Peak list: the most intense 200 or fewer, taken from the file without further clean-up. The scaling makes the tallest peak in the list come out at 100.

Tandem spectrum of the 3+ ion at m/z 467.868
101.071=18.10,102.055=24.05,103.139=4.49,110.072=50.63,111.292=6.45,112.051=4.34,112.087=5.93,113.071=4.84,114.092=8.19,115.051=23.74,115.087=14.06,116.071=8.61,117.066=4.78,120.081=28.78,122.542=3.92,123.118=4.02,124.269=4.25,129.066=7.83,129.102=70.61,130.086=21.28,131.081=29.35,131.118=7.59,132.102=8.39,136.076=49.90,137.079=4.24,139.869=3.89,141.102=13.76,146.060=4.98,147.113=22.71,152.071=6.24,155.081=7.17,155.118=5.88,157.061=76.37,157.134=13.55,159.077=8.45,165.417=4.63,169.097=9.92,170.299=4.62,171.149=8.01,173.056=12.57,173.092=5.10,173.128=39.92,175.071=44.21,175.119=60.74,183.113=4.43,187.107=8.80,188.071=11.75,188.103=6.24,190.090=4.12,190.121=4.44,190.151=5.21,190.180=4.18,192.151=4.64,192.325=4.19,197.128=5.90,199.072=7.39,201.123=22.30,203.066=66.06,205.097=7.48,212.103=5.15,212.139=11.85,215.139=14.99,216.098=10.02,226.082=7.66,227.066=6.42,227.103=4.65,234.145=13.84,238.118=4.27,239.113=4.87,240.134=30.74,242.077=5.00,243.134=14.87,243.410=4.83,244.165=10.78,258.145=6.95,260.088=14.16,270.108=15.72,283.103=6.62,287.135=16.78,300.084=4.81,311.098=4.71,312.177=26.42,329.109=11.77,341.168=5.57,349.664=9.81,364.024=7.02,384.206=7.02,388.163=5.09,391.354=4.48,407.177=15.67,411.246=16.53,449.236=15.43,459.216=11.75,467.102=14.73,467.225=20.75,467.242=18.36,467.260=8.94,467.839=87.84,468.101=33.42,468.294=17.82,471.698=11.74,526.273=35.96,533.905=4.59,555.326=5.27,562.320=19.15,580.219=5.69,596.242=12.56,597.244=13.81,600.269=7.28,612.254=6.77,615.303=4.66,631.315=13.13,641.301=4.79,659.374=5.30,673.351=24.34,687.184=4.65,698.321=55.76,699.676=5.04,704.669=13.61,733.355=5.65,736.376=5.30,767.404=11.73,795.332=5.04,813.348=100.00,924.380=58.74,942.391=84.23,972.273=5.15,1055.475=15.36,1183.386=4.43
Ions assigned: 175.119: y1 | 312.177: y2 | 411.246: y3 | 526.273: y4 | 641.301: y5 | 698.321: y6 | 349.664: y6(2+) | 813.348: y7 | 407.177: y7(2+) | 942.391: y8 | 471.698: y8(2+) | 1055.475: y9 | 600.269: y11(2+) | 203.066: b2 | 260.088: b3 | 795.332: y7-H2O | 924.380: y8-H2O | 242.077: b3-H2O | 329.109: b4-H2O | 175.071: a2 | 173.056: internal DG | 173.128: internal SL-CO | 183.113: internal SL-H2O | 201.123: internal SL | 215.139: internal LE-CO | 240.134: internal GSL-H2O | 243.134: internal LE | 258.145: internal GSL | 102.055: immonium E | 110.072: immonium H | 112.087: immonium R-NH3
Candidate sequences:
- SDGSLEDGDDVHR, 99%
Formula: C54H84N18O26
Theoretical neutral mass: 1400.5804 Da
Residues whose order the peaks leave open: S1-D2

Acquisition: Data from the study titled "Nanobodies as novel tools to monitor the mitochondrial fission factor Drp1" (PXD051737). This sample is of Homo sapiens origin. Digest: trypsin. Instrument for these spectra: Q Exactive HF. The software merged each recognised isotope cluster into one peak at charge 1.